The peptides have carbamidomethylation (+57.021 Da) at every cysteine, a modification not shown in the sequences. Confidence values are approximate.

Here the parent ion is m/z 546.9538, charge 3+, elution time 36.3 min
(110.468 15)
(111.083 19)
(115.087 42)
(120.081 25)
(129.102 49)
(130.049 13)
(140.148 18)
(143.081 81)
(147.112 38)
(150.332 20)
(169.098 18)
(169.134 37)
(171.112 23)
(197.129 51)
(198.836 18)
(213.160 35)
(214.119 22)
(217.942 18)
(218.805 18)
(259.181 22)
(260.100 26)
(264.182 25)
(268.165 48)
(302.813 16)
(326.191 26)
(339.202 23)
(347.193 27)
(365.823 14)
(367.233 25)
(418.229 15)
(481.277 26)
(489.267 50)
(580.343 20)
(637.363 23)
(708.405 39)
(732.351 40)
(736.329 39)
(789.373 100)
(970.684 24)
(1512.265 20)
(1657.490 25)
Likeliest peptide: AAAPVAVAGAAGGADAAAEK - 99%
Modified residues: none
Molecular formula: C69H115N21O25
Monoisotopic mass: 1637.8373 Da
Precursor mass error: +1.4 ppm
Explained intensity: 63%
Organism: Staphylococcus aureus
Measured neutral mass: 1637.840 Da
Cleavage: one end was not made by the enzyme
Residues whose order the peaks leave open: P4-A6, A8-G9, G13-D15, A18-E19
Annotation: 147.11 (y(1)) | 347.19 (y(3)) | 418.23 (y(4)) | 489.27 (y(5)) | 732.35 (y(8)) | 789.37 (y(9)) | 143.08 (b(2)) | 214.12 (b(3)) | 481.28 (b(6)) | 580.34 (b(7)) | 708.41 (b(9)) | 129.10 (y(1)-18) | 115.09 (a(2)) | 169.10 (internal-AP) | 169.13 (internal-PV-28) | 171.11 (internal-VA) | 197.13 (internal-PV) | 268.17 (internal-APV) | 339.20 (internal-AAPV) | 367.23 (internal-PVAV)

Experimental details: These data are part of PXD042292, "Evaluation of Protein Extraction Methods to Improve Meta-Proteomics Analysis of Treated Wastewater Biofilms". Protease for the digest: trypsin. Instrument = Q Exactive HF.